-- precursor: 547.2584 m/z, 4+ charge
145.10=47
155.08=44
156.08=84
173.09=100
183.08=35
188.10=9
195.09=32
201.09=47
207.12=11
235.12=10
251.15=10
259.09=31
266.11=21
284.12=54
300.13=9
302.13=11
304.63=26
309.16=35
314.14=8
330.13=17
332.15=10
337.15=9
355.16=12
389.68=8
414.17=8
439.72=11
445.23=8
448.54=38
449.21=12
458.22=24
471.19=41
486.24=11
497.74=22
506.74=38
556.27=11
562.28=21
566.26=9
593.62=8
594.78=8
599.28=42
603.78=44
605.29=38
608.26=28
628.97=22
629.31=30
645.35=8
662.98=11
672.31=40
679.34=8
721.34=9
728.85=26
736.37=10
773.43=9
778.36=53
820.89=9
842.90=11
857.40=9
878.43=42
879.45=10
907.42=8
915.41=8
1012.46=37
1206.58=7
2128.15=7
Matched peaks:
- a_2, 173.09
- y_1, 156.08
- b_3-H2O, 284.12
- y_8, 778.36
- b_2, 201.09
- y_12 2+, 603.78
- y_5, 471.19
- y_13 2+, 672.31
- y_13 3+, 448.54
- y_10 2+, 506.74
- y_17 3+, 605.29
- y_10, 1012.46
- b_2-H2O, 183.08
- y_2-H2O, 195.09
- internal EE, 259.09
- y_18 3+ isotope, 629.31
- y_6, 608.26
- y_6 2+, 304.63
- y_14 2+, 728.85
- y_9 2+, 458.22
- y_18 3+, 628.97
- y_10-H2O 2+, 497.74
- y_16 3+, 562.28
- internal AEE, 330.13
- b_4-H2O, 355.16
- y_9-H2O 2+, 449.21
- internal HP-CO, 207.12
- y_16 2+, 842.90
- y_14 3+, 486.24
- b_3, 302.13
- internal HP, 235.12
- internal LH, 251.15
- internal HGH, 332.15
- y_3, 300.13
- y_11-H2O 2+, 566.26
- y_7, 721.34
- y_12-H2O 2+, 594.78
- y_4, 414.17
- y_17 2+, 907.42
- internal LHGH, 445.23
- y_8 2+, 389.68
- y_9, 915.41
Candidates, best first: {"EATAEEVLHGHPHGLHGNSGH": "secure, 99%"}
Monoisotopic mass: 2185.0049 Da | Mass error: -0.2 ppm | Explained intensity: 75% | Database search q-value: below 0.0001 | Source protein: Peptidyl-prolyl cis-trans isomerase (B9G79_16630, A0A1Z3NCB3) | Residues: 137-157 | Species: Bdellovibrio bacteriovorus | Neutral mass: 2185.004 Da | Stretches of unproven order: E1-A2, E6-V7, G10-H11, S19-G20

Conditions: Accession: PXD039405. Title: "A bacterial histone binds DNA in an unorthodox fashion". Recorded for this sample: organism: Bdellovibrio bacteriovorus; material: cells; extract: whole cell extract; method: Q Exactive, HCD, 120 min gradient. Protease for the digest: trypsin. MS/MS fragmentation: HCD.